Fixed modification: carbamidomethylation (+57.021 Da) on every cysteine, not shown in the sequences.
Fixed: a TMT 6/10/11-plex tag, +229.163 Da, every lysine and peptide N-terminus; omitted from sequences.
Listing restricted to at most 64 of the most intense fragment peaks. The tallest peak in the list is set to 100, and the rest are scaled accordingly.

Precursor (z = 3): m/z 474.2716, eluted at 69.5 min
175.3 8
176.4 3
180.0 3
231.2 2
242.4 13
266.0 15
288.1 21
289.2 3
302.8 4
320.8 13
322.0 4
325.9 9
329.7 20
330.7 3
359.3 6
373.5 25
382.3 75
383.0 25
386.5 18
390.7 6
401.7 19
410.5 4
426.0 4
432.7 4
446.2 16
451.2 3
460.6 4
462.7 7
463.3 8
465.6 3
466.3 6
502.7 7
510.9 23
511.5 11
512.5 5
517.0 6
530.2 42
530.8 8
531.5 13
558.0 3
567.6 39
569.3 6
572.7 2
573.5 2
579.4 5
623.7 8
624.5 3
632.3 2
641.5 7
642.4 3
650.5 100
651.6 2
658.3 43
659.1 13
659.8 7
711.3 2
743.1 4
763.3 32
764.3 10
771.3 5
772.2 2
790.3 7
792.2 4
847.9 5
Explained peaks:
mz,ion
288.1,y2 +IR
530.2,y4 +EI
658.3,y5 +Q
329.7,y5++
771.3,y6 +L
386.5,y6++
579.4,b3 +YAD
650.5,b4 +A
325.9,b4++
763.3,b5 +L
382.3,b5++
510.9,b7++ +QE
567.6,b8++ +I
320.8,y5-H2O++
632.3,b4-H2O
446.2,b6++ or b2-H2O
651.6,b4 isotope
764.3,b5 isotope
772.2,y6 isotope
Leading candidate: YADALQEIIR
Match confidence: almost certain
PTMs: only the fixed ones
Chemical formula: C61[13C]4H106N15[15N]O19
Error: +0.4 ppm
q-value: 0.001
Protein: Sulfide:quinone oxidoreductase, mitochondrial (Sqor, Q9R112)
Species: Mus musculus
Neutral mass: 1419.793 Da

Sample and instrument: The study covers Homo sapiens and Mus musculus. Sample conditions: material: sorted blood reticulocytes; method: TMT multiplexed, SPS-MS3 with FAIMS; fraction: BPRP fraction 05. Proteins were digested with trypsin. Peptide fragmentation: CID. MS2 resolution: low (0.5 m/z tolerance).